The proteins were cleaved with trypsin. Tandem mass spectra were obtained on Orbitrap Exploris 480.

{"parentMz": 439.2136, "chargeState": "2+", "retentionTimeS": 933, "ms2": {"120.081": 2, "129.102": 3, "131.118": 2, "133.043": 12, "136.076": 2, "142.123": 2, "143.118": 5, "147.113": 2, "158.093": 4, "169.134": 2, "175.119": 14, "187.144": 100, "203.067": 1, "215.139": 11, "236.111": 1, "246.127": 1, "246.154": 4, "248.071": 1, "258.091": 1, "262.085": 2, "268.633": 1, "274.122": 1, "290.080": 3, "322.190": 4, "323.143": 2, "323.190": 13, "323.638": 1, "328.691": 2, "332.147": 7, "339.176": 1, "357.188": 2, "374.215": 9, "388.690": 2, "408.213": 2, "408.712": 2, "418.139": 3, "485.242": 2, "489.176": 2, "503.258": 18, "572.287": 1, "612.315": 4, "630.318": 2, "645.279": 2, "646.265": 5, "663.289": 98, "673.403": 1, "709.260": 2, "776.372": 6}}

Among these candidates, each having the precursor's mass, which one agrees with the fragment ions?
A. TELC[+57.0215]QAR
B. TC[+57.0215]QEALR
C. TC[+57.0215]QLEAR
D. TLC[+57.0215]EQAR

Answer: D
Matched b and y ions: 5 for A, 4 for B, 5 for C and 9 for D.

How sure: very high
Fragment ions:
a2 187.14
y5 663.29
y4 503.26
y1 175.12
immonium C(cam) 133.04
b2 215.14
y3 374.22
y5 2+ 332.15
y6 776.37
y5-NH3 646.27
y2 246.15
y1-NH3 158.09
internal-C[+57.0215]EQ 418.14
internal-C[+57.0215]E 290.08
y3-NH3 357.19
y6 2+ 388.69
internal-C[+57.0215]E-CO 262.09
y4-H2O 485.24
y5-H2O 2+ 323.14
internal-C[+57.0215]EQA 489.18
y5-H2O 645.28
y5-NH3 2+ 323.64
internal-LC[+57.0215] 274.12
internal-LC[+57.0215]-CO 246.13